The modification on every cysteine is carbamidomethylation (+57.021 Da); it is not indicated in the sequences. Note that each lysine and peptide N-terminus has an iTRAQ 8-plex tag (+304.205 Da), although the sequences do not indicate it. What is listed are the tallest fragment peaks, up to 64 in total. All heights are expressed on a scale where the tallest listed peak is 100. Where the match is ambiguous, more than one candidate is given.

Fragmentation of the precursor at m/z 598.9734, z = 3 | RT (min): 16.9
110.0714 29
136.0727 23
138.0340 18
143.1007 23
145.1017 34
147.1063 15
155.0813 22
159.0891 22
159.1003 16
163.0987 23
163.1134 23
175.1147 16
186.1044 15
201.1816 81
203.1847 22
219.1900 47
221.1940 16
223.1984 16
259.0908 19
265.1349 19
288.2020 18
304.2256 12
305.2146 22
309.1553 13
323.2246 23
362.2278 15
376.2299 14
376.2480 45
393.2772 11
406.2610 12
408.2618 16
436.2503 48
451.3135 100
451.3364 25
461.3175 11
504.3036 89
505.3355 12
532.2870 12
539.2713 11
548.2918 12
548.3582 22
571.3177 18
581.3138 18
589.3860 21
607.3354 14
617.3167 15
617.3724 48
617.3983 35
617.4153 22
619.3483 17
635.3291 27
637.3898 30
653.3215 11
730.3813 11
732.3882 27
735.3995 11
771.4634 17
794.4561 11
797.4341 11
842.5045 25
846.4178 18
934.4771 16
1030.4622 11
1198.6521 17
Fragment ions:
- y1, 175.1147
- y2, 288.2020
- b1, 362.2278
- b3, 548.2918
- b4-H2O, 617.3167
- b4, 635.3291
- y6, 732.3882
- y7, 846.4178
- y9-NH3, 1030.4622
Sequence: GGESINSNSLDELR
Match confidence: high, 90%
Next best: n/a
Modified residues: only the fixed ones; Molecular formula: C66[13C]7H123N22[15N]O29; Calculated mass: 1793.9062 Da; Error: -4.4 ppm; Matched intensity: 11%; Taxon: Arachis hypogaea

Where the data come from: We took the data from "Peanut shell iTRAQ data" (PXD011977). Species sampled: Arachis hypogaea. Sample conditions: run type: fraction series; material: shell; extract: high-pH reversed-phase peptide fraction; itraq channels: mixed treatment conditions. The digest was prepared with trypsin. The spectra were recorded on TripleTOF 5600.